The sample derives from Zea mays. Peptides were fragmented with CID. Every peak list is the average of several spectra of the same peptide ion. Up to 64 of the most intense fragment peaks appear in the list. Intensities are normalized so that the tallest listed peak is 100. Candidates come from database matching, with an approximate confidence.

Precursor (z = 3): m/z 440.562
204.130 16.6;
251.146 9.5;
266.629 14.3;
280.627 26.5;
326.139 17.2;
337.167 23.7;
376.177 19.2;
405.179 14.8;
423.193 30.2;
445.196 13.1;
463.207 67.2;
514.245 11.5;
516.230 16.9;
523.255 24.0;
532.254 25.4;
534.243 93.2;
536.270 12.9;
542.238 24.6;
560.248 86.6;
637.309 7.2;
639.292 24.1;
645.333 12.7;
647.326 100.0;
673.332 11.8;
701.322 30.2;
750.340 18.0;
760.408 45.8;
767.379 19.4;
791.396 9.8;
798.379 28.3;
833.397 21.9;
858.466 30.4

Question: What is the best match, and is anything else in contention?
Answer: HTSPHLLASGDGK (99%)

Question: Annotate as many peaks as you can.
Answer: y7 (647.326), y6 (534.243), b5 (560.248), y5 (463.207), y8 (760.408), b4 (423.193), b5²⁺ (280.627), a5 (532.254), b5-H2O (542.238), b6²⁺ (337.167), y4 (376.177), b3 (326.139), y6-H2O (516.230), y2 (204.130), b4-H2O (405.179), y5-H2O (445.196), a6 (645.333), b6 (673.332), int(HL) (251.146)

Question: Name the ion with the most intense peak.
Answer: The peak at m/z 647.326 is y7: the last 7 residues (LASGDGK), charge 1+.

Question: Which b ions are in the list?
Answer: b3, b4, b5 and b6.

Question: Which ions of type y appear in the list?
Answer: y2, y4, y5, y6, y7 and y8.